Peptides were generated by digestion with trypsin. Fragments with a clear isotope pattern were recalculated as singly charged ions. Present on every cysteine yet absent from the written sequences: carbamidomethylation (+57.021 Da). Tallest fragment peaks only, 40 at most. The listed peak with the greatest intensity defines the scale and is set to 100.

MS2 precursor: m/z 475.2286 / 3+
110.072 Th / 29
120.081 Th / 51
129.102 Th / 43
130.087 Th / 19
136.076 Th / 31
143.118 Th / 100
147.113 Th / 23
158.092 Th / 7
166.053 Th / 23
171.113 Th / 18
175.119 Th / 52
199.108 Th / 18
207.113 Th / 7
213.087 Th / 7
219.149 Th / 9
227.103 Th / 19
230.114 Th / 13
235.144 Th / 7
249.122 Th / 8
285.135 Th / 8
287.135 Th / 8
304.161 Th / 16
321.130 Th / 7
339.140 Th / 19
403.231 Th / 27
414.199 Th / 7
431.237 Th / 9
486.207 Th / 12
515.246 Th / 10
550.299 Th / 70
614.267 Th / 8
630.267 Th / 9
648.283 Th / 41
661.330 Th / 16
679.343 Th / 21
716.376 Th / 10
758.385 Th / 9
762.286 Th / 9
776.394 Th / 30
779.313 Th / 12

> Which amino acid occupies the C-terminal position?
R, that is, arginine.

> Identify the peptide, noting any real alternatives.
KSDTTDPEFVER
Conf.: confident, 99%
Could also be: none in contention

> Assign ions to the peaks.
120.08 F immonium | 158.09 y1-NH3 | 175.12 y1 | 199.11 b2-NH3 | 213.09 internal DP | 227.10 internal PE | 287.14 y2-NH3 | 304.16 y2 | 403.23 y3 | 414.20 b4-H2O | 515.25 b5-H2O | 550.30 y4 | 630.27 b6-H2O | 648.28 b6 | 661.33 y5-H2O | 679.34 y5 | 758.39 y6-H2O | 776.39 y6

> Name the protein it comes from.
SFRICE_026235 (LOC118268399, A0A2H1WMU9, Spodoptera frugiperda), residues 115 to 126 (shared; other genes: 1).

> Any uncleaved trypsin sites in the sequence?
The count is 1, after K1.

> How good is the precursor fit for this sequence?
Expected m/z 475.2282; deviation +0.9 ppm.

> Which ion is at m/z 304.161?
m/z 304.161 = y2; the last 2 residues (ER), charge 1+.